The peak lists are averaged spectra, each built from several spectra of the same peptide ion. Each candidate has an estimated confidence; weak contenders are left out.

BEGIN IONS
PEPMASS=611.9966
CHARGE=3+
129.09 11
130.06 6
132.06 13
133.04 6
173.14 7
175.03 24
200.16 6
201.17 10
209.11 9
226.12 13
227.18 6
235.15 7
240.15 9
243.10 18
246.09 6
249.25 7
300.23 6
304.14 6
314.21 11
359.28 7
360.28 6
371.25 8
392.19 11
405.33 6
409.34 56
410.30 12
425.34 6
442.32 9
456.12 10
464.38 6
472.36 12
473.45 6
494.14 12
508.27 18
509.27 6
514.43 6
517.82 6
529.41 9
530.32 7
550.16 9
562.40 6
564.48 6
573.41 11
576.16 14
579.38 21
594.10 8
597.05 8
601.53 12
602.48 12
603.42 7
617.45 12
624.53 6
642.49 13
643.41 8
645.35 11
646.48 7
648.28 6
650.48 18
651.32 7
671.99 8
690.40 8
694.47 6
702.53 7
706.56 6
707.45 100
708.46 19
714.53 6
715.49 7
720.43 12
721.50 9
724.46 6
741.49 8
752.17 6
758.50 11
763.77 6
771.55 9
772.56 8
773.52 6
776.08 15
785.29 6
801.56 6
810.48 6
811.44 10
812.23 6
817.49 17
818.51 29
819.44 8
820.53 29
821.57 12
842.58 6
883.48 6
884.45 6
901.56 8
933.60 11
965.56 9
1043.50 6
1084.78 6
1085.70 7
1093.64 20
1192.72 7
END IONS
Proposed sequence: NQAQSLVC[Carbamidomethyl]LLGAAVPHR
Confidence: firm, 99%
Could also be: none close
Mods: carbamidomethylation on C8 | Calculated monoisotopic mass: 1832.9679 Da | Intensity explained: 46% | Bond coverage: 14 of 16
Interpreted peaks:
175.03  y1
409.34  y3
508.27  y4
579.38  y5
650.48  y6
707.45  y7
820.53  y8
933.60  y9
1093.64  y10
1192.72  y11
597.05  y11²⁺
243.10  b2
314.21  b3
442.32  b4
529.41  b5
642.49  b6
741.49  b7
901.56  b8
564.48  b10²⁺
392.19  y3-NH3
562.40  y5-NH3
690.40  y7-NH3
226.12  b2-NH3
724.46  b7-NH3
883.48  b8-H2O
410.30  y3 isotope
509.27  y4 isotope
651.32  y6 isotope
708.46  y7 isotope
821.57  y8 isotope

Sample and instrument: Sample from Zea mays. Fragmentation | HCD. Fragments were measured at unit resolution, so match them within 0.5 m/z.